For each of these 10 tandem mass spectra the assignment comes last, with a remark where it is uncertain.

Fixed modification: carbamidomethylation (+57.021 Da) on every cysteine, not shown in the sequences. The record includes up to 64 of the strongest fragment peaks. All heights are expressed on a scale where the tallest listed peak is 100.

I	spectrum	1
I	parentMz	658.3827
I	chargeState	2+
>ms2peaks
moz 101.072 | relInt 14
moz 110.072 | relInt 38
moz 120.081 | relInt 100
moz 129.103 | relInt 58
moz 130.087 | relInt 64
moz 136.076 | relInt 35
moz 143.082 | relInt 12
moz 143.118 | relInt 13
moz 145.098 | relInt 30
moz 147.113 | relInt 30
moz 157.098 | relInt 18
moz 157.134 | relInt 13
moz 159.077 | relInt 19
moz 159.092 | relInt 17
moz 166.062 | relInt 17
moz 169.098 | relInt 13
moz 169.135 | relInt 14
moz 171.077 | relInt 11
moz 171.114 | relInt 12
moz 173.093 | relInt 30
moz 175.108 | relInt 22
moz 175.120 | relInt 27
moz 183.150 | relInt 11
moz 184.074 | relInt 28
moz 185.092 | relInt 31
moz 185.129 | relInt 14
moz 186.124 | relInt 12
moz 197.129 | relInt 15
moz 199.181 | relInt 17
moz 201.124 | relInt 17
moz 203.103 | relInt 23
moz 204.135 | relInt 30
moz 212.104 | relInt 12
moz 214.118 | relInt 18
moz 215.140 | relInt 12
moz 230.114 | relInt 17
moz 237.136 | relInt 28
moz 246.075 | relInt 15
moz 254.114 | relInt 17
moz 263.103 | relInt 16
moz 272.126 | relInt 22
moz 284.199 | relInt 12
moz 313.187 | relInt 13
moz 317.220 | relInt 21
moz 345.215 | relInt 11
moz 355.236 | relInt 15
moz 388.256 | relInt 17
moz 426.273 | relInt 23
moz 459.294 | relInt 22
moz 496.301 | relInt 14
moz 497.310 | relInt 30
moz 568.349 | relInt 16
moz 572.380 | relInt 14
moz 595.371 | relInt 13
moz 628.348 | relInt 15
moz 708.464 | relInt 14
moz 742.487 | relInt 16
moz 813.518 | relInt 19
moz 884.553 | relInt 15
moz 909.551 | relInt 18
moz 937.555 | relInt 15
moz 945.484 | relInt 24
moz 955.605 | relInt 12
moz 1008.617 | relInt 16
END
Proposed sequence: TTSAAAAAVLAALGK
Assignment confidence: almost certain
Precursor error: +0.1 ppm
Protein match: Uncharacterized protein (NCU05945, Q7S2D3)
Peak assignments:
- 147.113: y1+
- 204.135: y2+
- 317.220: y3+
- 388.256: y4+
- 459.294: y5+
- 572.380: y6+
- 742.487: y8+
- 813.518: y9+
- 884.553: y10+
- 955.605: y11+
- 203.103: b2+
- 129.103: y1-H2O+
- 130.087: y1-NH3+
- 186.124: y2-H2O+
- 185.092: b2-H2O+
- 272.126: b3-H2O+
- 175.108: a2+
- 212.104: SAA-H2O internal
- 214.118: AAA internal
- 230.114: SAA internal
- 284.199: AVL internal
- 313.187: AAAV internal
- 355.236: AAVL internal

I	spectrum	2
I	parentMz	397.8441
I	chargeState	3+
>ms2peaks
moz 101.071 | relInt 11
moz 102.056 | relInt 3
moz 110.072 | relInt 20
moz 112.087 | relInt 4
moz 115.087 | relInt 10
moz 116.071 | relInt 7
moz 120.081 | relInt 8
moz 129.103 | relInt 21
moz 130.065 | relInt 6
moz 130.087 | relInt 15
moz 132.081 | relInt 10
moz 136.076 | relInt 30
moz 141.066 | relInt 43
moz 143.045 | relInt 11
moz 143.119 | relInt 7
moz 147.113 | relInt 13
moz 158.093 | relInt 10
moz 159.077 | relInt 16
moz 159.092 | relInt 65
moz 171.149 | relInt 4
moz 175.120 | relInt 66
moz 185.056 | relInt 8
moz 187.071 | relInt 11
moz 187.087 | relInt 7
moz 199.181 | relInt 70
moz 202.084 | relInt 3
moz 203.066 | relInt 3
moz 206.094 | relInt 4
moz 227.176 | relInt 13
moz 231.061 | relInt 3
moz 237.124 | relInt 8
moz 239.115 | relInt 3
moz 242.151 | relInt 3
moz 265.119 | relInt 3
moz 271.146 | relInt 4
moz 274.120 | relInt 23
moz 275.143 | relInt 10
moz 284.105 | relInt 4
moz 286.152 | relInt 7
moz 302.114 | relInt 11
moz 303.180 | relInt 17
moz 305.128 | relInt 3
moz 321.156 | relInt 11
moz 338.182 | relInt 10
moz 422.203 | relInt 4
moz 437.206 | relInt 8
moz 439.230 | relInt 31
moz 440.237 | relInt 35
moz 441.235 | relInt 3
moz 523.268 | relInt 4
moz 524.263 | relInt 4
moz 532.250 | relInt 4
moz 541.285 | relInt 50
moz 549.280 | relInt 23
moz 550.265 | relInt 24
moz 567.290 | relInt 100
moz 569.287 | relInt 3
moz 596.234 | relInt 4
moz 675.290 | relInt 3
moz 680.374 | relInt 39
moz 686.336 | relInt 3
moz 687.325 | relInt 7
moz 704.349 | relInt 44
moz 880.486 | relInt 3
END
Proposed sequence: ADDWYTHQR
Assignment confidence: almost certain
Precursor error: -0.0 ppm
Protein match: UDP-galactopyranose mutase (NCU01824, Q1K582)
Peak assignments:
- 175.120: y1+
- 303.180: y2+
- 440.237: y3+
- 541.285: y4+
- 271.146: y4++
- 704.349: y5+
- 187.071: b2+
- 158.093: y1-NH3+
- 286.152: y2-NH3+
- 524.263: y4-NH3+
- 686.336: y5-H2O+
- 687.325: y5-NH3+
- 437.206: y6-NH3++
- 159.077: a2+
- 101.071: immonium Q
- 110.072: immonium H
- 112.087: immonium R-NH3
- 136.076: immonium Y
- 159.092: immonium W

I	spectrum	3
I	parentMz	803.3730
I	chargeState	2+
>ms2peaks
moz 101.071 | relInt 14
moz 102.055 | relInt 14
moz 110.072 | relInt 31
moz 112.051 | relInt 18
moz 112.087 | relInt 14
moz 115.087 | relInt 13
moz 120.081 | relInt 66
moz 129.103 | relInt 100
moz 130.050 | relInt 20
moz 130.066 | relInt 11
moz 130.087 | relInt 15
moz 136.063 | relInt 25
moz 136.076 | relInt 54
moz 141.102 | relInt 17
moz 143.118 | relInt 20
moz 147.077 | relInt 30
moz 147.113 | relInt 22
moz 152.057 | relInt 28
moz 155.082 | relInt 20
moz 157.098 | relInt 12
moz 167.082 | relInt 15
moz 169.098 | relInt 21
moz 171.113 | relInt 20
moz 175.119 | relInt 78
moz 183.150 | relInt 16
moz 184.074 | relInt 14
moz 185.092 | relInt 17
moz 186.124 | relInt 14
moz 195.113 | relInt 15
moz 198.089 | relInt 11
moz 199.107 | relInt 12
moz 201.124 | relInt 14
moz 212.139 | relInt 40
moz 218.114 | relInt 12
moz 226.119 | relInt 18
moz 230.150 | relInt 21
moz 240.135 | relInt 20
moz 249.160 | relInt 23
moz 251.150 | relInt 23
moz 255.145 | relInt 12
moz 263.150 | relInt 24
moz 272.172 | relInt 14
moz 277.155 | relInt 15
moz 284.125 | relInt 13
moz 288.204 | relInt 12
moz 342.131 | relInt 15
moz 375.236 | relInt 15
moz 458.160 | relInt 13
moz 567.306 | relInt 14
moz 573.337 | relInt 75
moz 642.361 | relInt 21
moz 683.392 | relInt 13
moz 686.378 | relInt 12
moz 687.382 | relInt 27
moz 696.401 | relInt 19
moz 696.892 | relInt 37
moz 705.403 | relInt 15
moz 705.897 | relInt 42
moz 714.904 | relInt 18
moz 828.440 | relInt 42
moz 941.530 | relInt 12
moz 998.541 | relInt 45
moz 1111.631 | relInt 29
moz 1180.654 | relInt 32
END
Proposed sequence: KTS[+79.9663]IGLWS[+79.9663]PTSLR
Assignment confidence: highly likely
Precursor error: -3.1 ppm
Protein match: Phosphoglycerate mutase (NCU07258, Q7S957)
Peak assignments:
- 175.119: y1+
- 288.204: y2+
- 375.236: y3+
- 573.337: y5+
- 230.150: b2+
- 642.361: y6-H3PO4+
- 828.440: y7-H3PO4+
- 941.530: y8-H3PO4+
- 998.541: y9-H3PO4+
- 1111.631: y10-H3PO4+
- 212.139: b2-H2O+
- 112.087: immonium R-NH3

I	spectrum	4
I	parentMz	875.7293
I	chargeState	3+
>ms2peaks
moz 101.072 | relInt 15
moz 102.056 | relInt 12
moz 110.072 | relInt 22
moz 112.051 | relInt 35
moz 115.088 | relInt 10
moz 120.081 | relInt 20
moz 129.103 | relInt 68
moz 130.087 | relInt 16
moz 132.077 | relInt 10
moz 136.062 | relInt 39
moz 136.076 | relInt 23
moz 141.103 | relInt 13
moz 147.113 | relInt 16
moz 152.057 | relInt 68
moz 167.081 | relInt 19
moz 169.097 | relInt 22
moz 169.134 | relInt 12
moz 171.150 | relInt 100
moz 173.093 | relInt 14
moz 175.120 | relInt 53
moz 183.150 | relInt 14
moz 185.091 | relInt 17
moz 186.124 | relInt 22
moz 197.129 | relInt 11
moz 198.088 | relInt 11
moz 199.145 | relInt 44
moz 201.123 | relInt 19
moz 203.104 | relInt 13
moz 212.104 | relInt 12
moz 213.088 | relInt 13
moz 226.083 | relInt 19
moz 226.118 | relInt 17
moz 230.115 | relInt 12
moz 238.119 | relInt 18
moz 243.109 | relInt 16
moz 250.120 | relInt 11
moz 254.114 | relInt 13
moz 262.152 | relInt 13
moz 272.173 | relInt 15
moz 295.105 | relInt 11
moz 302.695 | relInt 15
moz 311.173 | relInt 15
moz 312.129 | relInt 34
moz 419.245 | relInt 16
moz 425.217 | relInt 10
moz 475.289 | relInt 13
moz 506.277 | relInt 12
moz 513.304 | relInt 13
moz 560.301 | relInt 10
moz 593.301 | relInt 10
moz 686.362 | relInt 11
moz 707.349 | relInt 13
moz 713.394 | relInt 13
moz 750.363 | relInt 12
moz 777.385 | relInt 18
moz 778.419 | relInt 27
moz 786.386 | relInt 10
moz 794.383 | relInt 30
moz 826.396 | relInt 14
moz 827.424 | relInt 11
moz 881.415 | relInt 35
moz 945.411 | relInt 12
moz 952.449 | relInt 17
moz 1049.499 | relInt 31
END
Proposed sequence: VVETANQHLSAMQS[+79.9663]PASSNSSPFR
Assignment confidence: more likely than not
Not ruled out: VVETANQHLS[+79.9663]AMQSPASSNSSPFR - less likely; VVET[+79.9663]ANQHLSAMQSPASSNSSPFR - less likely
Positional isomers that this scan does not fully resolve.
Protein match: C2H2 transcription factor (rpn-4, Q1K4S1)
Peak assignments (best match):
- 175.120: y1+
- 419.245: y3+
- 506.277: y4+
- 593.301: y5+
- 707.349: y6+
- 794.383: y7+
- 881.415: y8+
- 952.449: y9+
- 1049.499: y10+
- 199.145: b2+
- 171.150: a2+
- 101.072: immonium Q
- 102.056: immonium E
- 110.072: immonium H
- 120.081: immonium F

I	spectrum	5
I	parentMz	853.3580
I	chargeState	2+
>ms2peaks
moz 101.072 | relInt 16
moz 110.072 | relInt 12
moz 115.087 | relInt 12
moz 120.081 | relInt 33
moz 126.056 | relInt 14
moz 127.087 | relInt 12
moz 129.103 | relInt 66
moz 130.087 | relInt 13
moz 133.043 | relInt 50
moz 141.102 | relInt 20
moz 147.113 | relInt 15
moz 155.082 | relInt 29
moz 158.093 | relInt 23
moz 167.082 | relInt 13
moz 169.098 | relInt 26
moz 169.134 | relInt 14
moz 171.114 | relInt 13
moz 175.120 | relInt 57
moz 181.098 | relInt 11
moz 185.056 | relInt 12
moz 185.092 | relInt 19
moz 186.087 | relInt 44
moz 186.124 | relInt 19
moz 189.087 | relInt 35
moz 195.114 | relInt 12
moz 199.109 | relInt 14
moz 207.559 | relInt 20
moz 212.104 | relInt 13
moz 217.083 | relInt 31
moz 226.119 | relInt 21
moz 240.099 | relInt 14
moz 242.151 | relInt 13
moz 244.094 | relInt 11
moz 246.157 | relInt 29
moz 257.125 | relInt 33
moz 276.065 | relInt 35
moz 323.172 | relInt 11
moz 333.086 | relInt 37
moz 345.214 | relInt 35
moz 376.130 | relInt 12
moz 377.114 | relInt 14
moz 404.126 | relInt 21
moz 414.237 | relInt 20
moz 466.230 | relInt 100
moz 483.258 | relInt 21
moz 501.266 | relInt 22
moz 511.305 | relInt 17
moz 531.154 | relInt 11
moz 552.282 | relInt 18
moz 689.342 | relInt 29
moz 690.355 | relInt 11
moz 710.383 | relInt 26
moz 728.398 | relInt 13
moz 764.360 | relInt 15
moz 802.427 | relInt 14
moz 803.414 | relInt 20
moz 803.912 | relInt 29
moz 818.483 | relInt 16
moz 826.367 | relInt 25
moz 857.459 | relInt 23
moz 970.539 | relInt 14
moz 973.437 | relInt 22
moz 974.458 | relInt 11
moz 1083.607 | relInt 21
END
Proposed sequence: SECDGALFGAVSS[+79.9663]PTK
Assignment confidence: highly likely
Not ruled out: SECDGALFGAVS[+79.9663]SPTK - less likely
Positional isomers that this scan does not fully resolve.
Precursor error: -3.0 ppm
Protein match: homoisocitrate dehydrogenase (lys-7, Q7SH15)
Peak assignments (best match):
- 147.113: y1+
- 345.214: y3+
- 826.367: y8+
- 973.437: y9+
- 217.083: b2+
- 377.114: b3+
- 129.103: y1-H2O+
- 130.087: y1-NH3+
- 414.237: y4-H3PO4+
- 501.266: y5-H3PO4+
- 728.398: y8-H3PO4+
- 531.154: b5-H2O+
- 189.087: a2+
- 120.081: immonium F
- 133.043: immonium C(cam)

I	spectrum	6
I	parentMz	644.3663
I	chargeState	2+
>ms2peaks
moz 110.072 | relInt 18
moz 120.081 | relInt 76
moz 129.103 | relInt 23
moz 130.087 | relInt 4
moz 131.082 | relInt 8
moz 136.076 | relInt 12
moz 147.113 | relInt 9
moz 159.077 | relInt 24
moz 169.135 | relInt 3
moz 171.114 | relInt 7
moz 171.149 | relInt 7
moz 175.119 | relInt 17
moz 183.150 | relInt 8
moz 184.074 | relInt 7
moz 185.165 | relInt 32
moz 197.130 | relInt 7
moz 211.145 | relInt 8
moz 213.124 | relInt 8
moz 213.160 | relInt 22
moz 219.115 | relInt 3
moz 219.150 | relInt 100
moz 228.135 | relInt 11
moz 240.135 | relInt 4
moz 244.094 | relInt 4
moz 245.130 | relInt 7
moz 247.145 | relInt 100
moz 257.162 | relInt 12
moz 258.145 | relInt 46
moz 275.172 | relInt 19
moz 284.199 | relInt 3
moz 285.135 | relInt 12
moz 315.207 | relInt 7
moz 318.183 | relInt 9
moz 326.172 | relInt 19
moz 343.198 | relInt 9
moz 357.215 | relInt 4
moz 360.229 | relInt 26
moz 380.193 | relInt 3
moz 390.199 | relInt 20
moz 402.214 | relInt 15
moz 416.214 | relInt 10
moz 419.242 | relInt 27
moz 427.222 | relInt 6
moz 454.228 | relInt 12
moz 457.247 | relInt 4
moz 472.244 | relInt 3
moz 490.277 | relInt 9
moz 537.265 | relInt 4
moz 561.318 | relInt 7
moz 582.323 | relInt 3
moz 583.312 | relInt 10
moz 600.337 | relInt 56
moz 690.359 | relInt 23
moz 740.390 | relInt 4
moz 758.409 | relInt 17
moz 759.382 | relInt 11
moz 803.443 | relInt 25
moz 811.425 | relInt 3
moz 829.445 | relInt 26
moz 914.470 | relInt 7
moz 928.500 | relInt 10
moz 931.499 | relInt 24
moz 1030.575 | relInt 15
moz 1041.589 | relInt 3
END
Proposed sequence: FVLVAGTPLDQK
Assignment confidence: almost certain
Precursor error: -4.2 ppm
Protein match: Pirin (mig-8, Q7RX22)
Peak assignments:
- 147.113: y1+
- 275.172: y2+
- 390.199: y3+
- 600.337: y5+
- 758.409: y7+
- 829.445: y8+
- 1041.589: y10+
- 247.145: b2+
- 360.229: b3+
- 129.103: y1-H2O+
- 130.087: y1-NH3+
- 257.162: y2-H2O+
- 258.145: y2-NH3+
- 582.323: y5-H2O+
- 583.312: y5-NH3+
- 740.390: y7-H2O+
- 811.425: y8-H2O+
- 219.150: a2+
- 131.082: GT-CO internal
- 159.077: GT internal
- 171.114: VA internal
- 183.150: PL-CO internal
- 185.165: VL-CO internal
- 211.145: PL internal
- 213.160: VL internal
- 228.135: VAG internal
- 244.094: DQ internal
- 284.199: LVA internal
- 326.172: PLD internal
- 427.222: TPLD internal
- 454.228: PLDQ internal
- 120.081: immonium F

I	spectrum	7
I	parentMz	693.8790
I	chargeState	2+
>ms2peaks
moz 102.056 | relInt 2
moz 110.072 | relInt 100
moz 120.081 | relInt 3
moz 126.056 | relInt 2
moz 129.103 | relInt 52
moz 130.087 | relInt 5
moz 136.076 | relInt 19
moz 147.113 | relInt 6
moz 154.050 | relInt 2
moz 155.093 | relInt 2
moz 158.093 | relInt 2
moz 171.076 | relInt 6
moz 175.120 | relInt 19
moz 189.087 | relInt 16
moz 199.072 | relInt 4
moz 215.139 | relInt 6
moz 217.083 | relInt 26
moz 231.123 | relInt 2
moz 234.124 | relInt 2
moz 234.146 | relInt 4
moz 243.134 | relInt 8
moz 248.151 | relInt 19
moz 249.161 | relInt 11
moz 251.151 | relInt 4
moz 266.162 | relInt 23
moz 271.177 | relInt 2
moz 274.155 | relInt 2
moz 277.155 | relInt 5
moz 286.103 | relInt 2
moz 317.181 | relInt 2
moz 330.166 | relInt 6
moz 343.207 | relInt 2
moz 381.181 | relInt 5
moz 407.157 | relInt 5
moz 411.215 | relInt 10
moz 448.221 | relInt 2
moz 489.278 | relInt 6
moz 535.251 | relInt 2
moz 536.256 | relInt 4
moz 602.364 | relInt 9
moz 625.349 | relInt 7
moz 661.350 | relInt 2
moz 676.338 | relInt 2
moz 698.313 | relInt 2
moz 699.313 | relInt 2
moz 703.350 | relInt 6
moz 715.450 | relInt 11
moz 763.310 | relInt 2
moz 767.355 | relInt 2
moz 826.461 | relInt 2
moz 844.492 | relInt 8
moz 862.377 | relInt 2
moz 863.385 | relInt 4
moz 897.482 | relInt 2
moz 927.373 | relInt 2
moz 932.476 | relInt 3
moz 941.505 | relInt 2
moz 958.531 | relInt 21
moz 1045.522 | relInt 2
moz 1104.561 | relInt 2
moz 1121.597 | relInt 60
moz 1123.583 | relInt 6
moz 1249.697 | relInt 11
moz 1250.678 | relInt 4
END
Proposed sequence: HKYNEILSNLR
Assignment confidence: almost certain
Precursor error: +1.4 ppm
Protein match: Exportin-1 (NCU01820, Q7RWC2)
Peak assignments:
- 175.120: y1+
- 489.278: y4+
- 602.364: y5+
- 715.450: y6+
- 844.492: y7+
- 958.531: y8+
- 1121.597: y9+
- 1249.697: y10+
- 625.349: y10++
- 266.162: b2+
- 158.093: y1-NH3+
- 271.177: y2-NH3+
- 941.505: y8-NH3+
- 1104.561: y9-NH3+
- 248.151: b2-H2O+
- 411.215: b3-H2O+
- 215.139: EI-CO internal
- 243.134: EI internal
- 407.157: YNE internal
- 535.251: KYNE internal
- 102.056: immonium E
- 110.072: immonium H
- 136.076: immonium Y

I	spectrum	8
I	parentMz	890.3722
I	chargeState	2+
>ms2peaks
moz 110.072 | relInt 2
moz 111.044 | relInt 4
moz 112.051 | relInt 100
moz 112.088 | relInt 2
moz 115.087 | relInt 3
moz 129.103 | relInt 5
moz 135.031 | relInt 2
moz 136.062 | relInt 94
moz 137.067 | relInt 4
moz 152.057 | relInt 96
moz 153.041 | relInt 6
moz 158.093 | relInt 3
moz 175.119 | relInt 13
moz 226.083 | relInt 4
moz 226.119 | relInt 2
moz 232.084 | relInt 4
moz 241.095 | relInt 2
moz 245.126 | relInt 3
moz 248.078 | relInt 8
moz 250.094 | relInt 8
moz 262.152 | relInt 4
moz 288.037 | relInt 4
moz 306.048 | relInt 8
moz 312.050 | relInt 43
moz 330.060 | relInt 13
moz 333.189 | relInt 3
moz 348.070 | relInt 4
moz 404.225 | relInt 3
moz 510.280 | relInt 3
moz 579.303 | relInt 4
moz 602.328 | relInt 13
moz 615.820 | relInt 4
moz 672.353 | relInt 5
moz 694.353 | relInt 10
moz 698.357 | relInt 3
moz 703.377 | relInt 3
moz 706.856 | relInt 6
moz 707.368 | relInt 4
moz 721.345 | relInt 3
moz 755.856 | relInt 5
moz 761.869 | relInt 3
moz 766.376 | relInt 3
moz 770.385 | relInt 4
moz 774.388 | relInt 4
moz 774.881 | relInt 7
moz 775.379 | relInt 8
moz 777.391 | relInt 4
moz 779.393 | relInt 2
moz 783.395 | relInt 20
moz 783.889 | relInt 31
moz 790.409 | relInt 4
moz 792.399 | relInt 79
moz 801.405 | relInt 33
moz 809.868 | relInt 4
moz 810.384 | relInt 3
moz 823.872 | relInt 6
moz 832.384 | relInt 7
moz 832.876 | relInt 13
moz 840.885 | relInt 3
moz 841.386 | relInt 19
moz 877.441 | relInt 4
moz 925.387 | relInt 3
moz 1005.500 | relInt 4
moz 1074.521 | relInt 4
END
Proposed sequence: NGS[+79.9663]LRS[+79.9663]QSSTPTAASR
Assignment confidence: highly likely
Precursor error: -2.9 ppm
Protein match: Stromal membrane-associated protein (NCU03890, Q7RZD7)
Peak assignments:
- 175.119: y1+
- 262.152: y2+
- 333.189: y3+
- 404.225: y4+
- 602.328: y6+
- 703.377: y7+
- 790.409: y8+
- 877.441: y9+
- 1005.500: y10+
- 721.345: y13++
- 158.093: y1-NH3+
- 245.126: y2-NH3+
- 1074.521: y11-H3PO4+
- 615.820: y12-H3PO4++
- 672.353: y13-H3PO4++
- 755.856: y14-H3PO4++
- 241.095: b3-H3PO4+
- 510.280: b5-H3PO4+
- 841.386: precursor-H3PO4++
- 112.088: immonium R-NH3

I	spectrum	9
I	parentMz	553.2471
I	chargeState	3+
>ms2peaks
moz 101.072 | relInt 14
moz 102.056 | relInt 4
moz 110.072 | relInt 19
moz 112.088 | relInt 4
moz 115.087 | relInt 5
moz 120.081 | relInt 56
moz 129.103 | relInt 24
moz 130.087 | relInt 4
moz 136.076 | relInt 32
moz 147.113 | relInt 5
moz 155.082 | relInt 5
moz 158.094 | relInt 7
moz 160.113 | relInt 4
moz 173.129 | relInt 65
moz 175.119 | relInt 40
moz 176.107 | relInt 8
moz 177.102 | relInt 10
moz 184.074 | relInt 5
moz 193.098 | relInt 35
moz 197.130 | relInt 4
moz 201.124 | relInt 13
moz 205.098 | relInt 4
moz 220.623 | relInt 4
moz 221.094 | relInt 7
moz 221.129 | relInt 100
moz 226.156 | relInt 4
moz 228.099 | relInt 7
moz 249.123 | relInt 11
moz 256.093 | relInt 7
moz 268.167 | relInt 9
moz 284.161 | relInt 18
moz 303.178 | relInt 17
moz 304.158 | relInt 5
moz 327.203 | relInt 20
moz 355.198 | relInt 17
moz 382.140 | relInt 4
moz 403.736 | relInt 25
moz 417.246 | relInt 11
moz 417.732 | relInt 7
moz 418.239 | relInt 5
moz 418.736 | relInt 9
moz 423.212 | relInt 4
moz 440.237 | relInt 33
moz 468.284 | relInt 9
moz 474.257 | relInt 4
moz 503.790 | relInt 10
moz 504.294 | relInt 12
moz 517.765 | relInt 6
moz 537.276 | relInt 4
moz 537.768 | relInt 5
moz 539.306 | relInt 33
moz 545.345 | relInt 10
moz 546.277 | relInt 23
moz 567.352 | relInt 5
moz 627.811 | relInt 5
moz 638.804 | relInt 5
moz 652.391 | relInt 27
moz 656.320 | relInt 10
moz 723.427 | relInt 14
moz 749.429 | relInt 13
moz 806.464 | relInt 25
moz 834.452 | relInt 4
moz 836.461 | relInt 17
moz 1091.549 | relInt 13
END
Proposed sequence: TFGYGS[+79.9663]ESGFKLER
Assignment confidence: almost certain
Precursor error: +0.6 ppm
Protein match: SAC3/GANP/THP3 conserved domain-containing protein (NCU01288, V5IMZ5)
Peak assignments:
- 175.119: y1+
- 304.158: y2+
- 417.246: y3+
- 545.345: y4+
- 749.429: y6+
- 836.461: y7+
- 418.736: y7++
- 249.123: b2+
- 158.094: y1-NH3+
- 517.765: y9-H3PO4++
- 1091.549: y10-H3PO4+
- 546.277: y10-H3PO4++
- 627.811: y11-H3PO4++
- 656.320: y12-H3PO4++
- 221.129: a2+
- 102.056: immonium E
- 112.088: immonium R-NH3
- 120.081: immonium F
- 136.076: immonium Y

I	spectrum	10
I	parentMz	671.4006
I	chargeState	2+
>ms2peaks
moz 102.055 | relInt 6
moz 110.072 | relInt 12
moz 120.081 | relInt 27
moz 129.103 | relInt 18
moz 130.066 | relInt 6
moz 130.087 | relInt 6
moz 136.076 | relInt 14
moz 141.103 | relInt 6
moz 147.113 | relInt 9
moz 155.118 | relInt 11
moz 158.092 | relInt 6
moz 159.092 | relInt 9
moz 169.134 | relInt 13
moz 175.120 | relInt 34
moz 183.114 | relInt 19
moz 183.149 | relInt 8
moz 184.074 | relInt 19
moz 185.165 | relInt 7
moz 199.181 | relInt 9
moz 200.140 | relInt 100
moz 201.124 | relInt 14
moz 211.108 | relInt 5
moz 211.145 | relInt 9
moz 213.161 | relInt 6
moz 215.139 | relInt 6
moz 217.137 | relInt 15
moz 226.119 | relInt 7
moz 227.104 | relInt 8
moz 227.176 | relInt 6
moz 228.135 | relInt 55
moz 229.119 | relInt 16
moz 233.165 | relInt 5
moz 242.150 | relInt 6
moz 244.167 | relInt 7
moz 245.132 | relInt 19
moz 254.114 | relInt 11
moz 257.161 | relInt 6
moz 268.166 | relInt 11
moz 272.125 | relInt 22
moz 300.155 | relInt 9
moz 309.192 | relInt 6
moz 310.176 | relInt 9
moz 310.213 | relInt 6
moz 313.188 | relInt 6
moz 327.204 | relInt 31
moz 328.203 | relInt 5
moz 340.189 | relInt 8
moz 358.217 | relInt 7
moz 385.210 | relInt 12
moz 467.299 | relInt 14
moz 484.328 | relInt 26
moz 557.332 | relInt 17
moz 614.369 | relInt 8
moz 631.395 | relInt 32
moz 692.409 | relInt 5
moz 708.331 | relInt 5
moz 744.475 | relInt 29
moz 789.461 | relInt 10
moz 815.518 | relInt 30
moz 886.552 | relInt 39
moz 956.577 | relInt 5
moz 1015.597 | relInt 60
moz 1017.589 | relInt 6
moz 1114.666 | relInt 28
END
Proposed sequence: NLVEAAIFPLVR
Assignment confidence: almost certain
Precursor error: +3.7 ppm
Protein match: 1-phosphatidylinositol 4-kinase (stt4, Q7SCR6)
Peak assignments:
- 175.120: y1+
- 484.328: y4+
- 631.395: y5+
- 744.475: y6+
- 815.518: y7+
- 886.552: y8+
- 1015.597: y9+
- 1114.666: y10+
- 228.135: b2+
- 327.204: b3+
- 158.092: y1-NH3+
- 257.161: y2-NH3+
- 467.299: y4-NH3+
- 211.108: b2-NH3+
- 309.192: b3-H2O+
- 310.176: b3-NH3+
- 200.140: a2+
- 183.149: PL-CO internal
- 185.165: LV-CO internal
- 201.124: VE-CO internal
- 211.145: PL internal
- 213.161: LV internal
- 229.119: VE internal
- 254.114: EAA-H2O internal
- 272.125: EAA internal
- 300.155: VEA internal
- 310.213: PLV internal
- 385.210: EAAI internal
- 102.055: immonium E
- 120.081: immonium F

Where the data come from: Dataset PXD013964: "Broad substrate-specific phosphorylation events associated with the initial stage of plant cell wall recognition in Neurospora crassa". The material is from Neurospora crassa. Protease for the digest: trypsin. Data acquired on Q Exactive.